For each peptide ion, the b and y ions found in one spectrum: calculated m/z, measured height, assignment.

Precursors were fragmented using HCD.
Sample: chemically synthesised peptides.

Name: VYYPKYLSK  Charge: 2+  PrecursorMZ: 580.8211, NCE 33
147.113 34 y1
234.145 14 y2
263.139 52 b2
347.229 10 y3
368.224 16 y6 2+
426.202 3 b3
449.755 21 y7 2+
510.292 22 y4
531.287 4 y8 2+
638.387 16 y5
735.440 100 y6
814.413 2 b6
898.503 48 y7
1061.567 13 y8

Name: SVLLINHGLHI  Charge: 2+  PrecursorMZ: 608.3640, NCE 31
132.102 12 y1
187.108 82 b2
269.161 29 y2
300.192 100 b3
402.230 18 y7 2+
413.276 24 b4
439.266 18 y4
458.772 24 y8 2+
515.314 65 y9 2+
542.817 12 b10 2+
576.325 24 y5
690.368 47 y6
803.452 59 y7
916.536 41 y8
947.567 18 b9
1029.620 41 y9

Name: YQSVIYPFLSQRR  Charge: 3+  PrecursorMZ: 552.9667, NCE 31
175.119 4 y1
292.129 14 b2
379.161 2 b3
452.262 8 y7 2+
533.793 11 y8 2+
590.335 18 y9 2+
639.870 13 y10 2+
683.385 100 y11 2+
747.415 8 y12 2+
903.516 3 y7

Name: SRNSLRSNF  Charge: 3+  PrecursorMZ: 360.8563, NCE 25
166.086 11 y1
223.111 1 b4 2+
244.140 2 b2
357.704 7 b6 2+
358.183 5 b3
401.220 3 b7 2+
445.215 11 b4
458.241 100 b8 2+
523.262 5 y4
558.299 1 b5